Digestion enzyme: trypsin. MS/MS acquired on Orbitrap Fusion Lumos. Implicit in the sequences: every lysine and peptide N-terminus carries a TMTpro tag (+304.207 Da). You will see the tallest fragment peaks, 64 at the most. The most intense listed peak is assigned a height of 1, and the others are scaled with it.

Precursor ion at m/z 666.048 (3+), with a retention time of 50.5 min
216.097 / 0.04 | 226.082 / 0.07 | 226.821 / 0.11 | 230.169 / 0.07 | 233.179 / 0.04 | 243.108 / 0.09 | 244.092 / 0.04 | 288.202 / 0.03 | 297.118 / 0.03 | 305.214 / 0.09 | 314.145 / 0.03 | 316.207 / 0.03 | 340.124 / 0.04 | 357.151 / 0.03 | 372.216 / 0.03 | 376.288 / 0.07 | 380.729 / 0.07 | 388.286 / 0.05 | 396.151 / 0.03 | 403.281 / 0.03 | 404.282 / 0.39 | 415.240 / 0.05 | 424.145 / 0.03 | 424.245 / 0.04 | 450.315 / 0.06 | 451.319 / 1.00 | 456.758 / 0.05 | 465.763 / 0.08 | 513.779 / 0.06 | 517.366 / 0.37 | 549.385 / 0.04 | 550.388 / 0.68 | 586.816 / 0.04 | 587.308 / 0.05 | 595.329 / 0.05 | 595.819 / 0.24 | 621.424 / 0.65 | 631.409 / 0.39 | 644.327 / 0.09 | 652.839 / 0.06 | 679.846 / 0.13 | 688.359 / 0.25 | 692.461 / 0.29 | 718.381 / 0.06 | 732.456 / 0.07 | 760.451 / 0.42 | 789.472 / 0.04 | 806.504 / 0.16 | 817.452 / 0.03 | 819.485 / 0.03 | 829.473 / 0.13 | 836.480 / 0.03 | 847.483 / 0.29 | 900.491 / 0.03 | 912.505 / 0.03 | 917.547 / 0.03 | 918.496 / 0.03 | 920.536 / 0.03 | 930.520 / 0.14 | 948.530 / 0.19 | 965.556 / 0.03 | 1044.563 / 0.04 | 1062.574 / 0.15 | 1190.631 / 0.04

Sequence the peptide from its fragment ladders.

From precursor m/z 666.048 and charge 3+, the neutral mass comes to 1995.122 Da.

The y-ion series, read from the C-terminus, with a start of 19.018 (water plus a proton):
y1 451.319: +432.301 = K(+304.21)
y2 550.388: +99.069 = V
y3 621.424: +71.036 = A
y4 692.461: +71.037 = A
y5 806.504: +114.043 = N
Whole peptide (MH+) minus the last y ion: 1189.63 = a gap (residues unknown)

b ions: N-terminus first, starting mass one proton (1.007):
b1 404.282: +403.275 = V with the terminal +304.21
b2 517.366: +113.084 = L/I
b3 631.409: +114.043 = N
b4 760.451: +129.042 = E
b5 847.483: +87.032 = S
b6 948.530: +101.047 = T
b7 1062.574: +114.044 = N
b8 1190.631: +128.057 = Q

The matched peptide reads VINESTNQNAAVK and has a calculated mass of 1995.125 Da. The mass differences alone cannot distinguish L from I.

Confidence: high
Peak identities: 216.097 internal TN, 226.082 internal NE-H2O, 243.108 internal NQ, 244.092 internal NE, 305.214 tag ion, 314.145 internal QNA, 357.151 internal NQN, 376.288 a(1), 404.282 b(1), 451.319 y(1), 517.366 b(2), 550.388 y(2), 621.424 y(3), 631.409 b(3), 692.461 y(4), 732.456 a(4), 760.451 b(4), 789.472 y(5)-NH3, 806.504 y(5), 819.485 a(5), 829.473 b(5)-H2O, 847.483 b(5), 920.536 a(6), 930.520 b(6)-H2O, 948.530 b(6), 1044.563 b(7)-H2O, 1062.574 b(7), 1190.631 b(8)